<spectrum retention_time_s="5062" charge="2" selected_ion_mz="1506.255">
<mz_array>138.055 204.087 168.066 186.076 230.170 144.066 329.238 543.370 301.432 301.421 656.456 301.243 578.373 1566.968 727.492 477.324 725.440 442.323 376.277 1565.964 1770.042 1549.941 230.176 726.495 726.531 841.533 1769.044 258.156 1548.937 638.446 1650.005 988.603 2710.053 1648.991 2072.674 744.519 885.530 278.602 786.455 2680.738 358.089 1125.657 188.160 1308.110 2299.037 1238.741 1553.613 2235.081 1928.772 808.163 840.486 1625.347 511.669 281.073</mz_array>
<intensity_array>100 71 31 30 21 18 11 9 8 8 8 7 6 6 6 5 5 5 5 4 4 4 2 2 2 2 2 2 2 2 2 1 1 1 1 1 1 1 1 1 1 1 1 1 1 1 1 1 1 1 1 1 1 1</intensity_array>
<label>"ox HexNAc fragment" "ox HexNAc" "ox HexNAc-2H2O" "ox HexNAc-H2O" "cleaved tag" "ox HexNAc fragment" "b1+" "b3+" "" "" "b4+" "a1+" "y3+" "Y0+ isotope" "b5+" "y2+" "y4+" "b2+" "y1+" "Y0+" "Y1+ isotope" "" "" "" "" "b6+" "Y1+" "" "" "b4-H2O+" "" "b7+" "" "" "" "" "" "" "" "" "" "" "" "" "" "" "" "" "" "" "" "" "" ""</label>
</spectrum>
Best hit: (tmt)-VLTLANFTTK(tmt) carrying about 1445 Da of N-glycan of unsettled composition, taking the precursor as the M+1 isotope peak - fairly confident, 90%

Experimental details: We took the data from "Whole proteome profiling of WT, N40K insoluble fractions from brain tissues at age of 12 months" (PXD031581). The analysed material came from Mus musculus. The sample: run type: fraction series; material: hippocampus; time: 12 months of age; extract: RIPA-insoluble fraction (8 M urea, 2% SDS); tmt mix: wild type and N40K transgenic; fraction: 35. Protein digestion was performed with trypsin. Recorded with HCD fragmentation (instrument: Q Exactive HF).